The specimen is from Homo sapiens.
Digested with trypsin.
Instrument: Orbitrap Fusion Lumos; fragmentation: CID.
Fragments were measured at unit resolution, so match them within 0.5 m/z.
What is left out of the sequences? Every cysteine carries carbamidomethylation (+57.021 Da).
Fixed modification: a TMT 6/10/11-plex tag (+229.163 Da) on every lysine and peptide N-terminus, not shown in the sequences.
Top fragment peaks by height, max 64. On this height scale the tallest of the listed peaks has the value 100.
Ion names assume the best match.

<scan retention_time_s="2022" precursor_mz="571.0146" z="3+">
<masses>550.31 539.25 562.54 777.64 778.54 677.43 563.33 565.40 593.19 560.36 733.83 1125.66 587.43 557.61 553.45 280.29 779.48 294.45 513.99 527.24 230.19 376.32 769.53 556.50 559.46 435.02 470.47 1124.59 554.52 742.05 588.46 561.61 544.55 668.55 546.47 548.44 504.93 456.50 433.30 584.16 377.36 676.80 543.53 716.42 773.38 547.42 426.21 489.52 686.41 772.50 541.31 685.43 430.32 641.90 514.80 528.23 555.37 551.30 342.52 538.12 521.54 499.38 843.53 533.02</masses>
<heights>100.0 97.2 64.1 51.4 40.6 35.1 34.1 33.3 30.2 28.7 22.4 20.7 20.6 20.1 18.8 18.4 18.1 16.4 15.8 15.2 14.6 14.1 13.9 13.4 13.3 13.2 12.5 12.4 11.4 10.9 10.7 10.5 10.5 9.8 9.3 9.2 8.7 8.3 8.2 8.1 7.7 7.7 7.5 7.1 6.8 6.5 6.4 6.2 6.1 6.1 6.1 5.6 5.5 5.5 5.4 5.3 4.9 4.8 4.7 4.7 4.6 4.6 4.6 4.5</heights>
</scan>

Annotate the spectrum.
430.32 y4+, 527.24 y5+ +P, 685.43 y7+ +SA, 772.50 y8+ +S, 843.53 y9+ +A, 1124.59 y12+ +PPS, 562.54 y12++, 587.43 b1+ +K, 294.45 b1++, 435.02 b4++ +PPS, 470.47 b5++ +A, 513.99 b6++ +S, 557.61 b7++ +S, 593.19 b8++ +A, 676.80 b10++ +PA, 733.83 b11++ +L, 504.93 b6-H2O++, 548.44 b7-H2O++, 559.46 a1+, 565.40 p-H2O+++, 528.23 y5+ isotope, 588.46 b1+ isotope

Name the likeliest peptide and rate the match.
KPPSASSAPALAR
ID confidence: secure, 99%
Also possible: none close